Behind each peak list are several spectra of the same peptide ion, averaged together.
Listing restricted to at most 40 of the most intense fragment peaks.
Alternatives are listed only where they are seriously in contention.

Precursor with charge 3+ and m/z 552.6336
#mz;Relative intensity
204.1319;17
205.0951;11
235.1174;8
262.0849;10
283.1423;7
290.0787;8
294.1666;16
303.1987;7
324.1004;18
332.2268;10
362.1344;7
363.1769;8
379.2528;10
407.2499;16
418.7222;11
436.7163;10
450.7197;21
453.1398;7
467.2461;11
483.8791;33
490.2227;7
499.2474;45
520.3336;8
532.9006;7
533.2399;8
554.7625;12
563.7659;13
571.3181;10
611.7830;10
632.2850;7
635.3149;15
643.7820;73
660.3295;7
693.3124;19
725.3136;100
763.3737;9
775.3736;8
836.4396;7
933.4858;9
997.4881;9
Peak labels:
b3^2 204.1319
b2 294.1666
b3 407.2499
y8-NH3^2 467.2461
y7^2 418.7222
y3 332.2268
a3 379.2528
y8-NH3 933.4858
b4 520.3336
y7 836.4396
Peptide matches:
1) RHIIGENDEFIGKK (strong)
PTMs: none
Molecular formula: C73H118N22O22
Calculated mass: 1654.8791 Da
Bonds covered: 5 of 13
Residues the ladder does not order: R1-H2, G5-N7, D8-I11, G12-K14

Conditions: The sample was prepared from Zea mays. MS2 fragmentation method: CID.